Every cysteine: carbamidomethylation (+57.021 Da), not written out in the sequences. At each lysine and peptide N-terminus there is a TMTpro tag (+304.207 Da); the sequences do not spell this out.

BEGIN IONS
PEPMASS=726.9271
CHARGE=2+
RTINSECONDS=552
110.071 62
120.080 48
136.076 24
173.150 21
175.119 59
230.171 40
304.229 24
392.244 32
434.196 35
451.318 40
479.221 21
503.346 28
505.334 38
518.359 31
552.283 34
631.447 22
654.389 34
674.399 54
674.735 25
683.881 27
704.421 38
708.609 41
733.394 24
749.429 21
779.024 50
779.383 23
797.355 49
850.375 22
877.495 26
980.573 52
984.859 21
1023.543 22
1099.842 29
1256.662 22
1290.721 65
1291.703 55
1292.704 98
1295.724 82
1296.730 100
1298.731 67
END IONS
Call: SLAQYLINAR
How sure: firm, 99%
Modifications: only the fixed ones | Calculated mass: 1451.8421 Da | Mass error: -1.7 ppm | Matched intensity: 18% | Backbone bonds with an ion: 6 of 9 | Precursor neutral mass: 1451.840 Da | Order taken from the database: Y5-L6, I7-A9
Assigned peaks: 136.076 Y immonium; 175.119 y1; 392.244 b1; 505.334 b2; 704.421 b4; 749.429 y6; 877.495 y7; 980.573 b6

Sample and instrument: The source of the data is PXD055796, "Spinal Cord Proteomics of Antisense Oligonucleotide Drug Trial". The sample material stems from Homo sapiens. The sample: run type: fraction series; material: spinal cord tissue; extract: high-pH reversed-phase peptide fraction; fraction: 24. Proteolysis: trypsin. Instrument: Orbitrap Astral (fragmentation by HCD).